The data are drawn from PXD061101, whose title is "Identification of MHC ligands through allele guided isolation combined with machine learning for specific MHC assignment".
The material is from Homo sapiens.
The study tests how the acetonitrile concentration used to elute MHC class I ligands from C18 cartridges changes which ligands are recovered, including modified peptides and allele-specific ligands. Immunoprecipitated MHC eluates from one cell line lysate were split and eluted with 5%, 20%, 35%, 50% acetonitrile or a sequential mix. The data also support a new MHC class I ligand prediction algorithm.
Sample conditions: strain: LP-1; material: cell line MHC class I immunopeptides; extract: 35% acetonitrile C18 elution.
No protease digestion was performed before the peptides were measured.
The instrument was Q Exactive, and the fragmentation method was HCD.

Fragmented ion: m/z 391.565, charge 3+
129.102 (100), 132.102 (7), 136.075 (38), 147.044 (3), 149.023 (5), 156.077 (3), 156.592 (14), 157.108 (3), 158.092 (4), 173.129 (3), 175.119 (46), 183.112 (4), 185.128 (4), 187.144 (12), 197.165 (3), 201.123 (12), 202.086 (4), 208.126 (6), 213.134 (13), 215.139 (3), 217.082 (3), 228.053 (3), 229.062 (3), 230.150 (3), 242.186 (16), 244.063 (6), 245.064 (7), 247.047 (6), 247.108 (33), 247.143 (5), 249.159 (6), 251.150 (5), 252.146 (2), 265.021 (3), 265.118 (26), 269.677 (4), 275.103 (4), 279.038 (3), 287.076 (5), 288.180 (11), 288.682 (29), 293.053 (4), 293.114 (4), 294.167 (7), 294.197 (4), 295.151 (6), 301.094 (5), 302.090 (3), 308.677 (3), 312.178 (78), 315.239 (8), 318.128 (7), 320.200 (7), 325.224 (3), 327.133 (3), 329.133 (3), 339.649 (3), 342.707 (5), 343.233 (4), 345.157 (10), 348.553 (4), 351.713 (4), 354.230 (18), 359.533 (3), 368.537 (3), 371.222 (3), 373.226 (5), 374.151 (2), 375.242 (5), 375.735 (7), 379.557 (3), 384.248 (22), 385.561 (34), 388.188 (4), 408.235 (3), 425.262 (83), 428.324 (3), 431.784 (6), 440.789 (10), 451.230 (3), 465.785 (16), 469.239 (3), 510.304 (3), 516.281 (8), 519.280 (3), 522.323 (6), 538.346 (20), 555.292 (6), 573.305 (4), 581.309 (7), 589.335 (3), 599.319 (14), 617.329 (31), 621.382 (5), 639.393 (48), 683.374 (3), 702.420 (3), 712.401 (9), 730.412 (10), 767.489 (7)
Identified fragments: 425.26 (y_3), 312.18 (y_2), 639.39 (y_5), 175.12 (y_1), 136.08 (immonium Y), 385.56 (precursor-H2O 3+), 617.33 (b_5-H2O), 265.12 (a_2), 384.25 (y_6 2+), 538.35 (y_4), 242.19 (LK internal), 156.59 (y_2 2+), 213.13 (y_3 2+), 187.14 (TI-CO internal), 730.41 (b_6-H2O), 440.79 (y_7 2+), 516.28 (b_4-H2O), 767.49 (y_6), 320.20 (y_5 2+), 375.74 (y_6-NH3 2+), 294.17 (y_2-H2O), 522.32 (y_8 2+), 295.15 (y_2-NH3), 431.78 (y_7-H2O 2+), 621.38 (y_5-H2O), 375.24 (y_6-H2O 2+), 251.15 (LH internal), 388.19 (b_3-H2O), 343.23 (LKT internal), 294.20 (y_7 3+), 158.09 (y_1-NH3), 293.11 (b_2), 275.10 (b_2-H2O), 269.68 (y_4 2+), 157.11 (y_1-H2O), 408.24 (y_3-NH3), 215.14 (TI internal), 230.15 (KT internal), 325.22 (LKT-H2O internal)
Ranked matches:
- EYLKTILHR, firm, 99%
Intensity explained: 57%
Cleavages seen: 8 of 8
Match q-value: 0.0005
Protein match: Serine/threonine-protein phosphatase 2A 56 kDa regulatory subunit beta isoform (PPP2R5B, Q15173)
Protein positions: 211-219
Species: Homo sapiens
Measured neutral mass: 1171.673 Da
Residues whose order the peaks leave open: none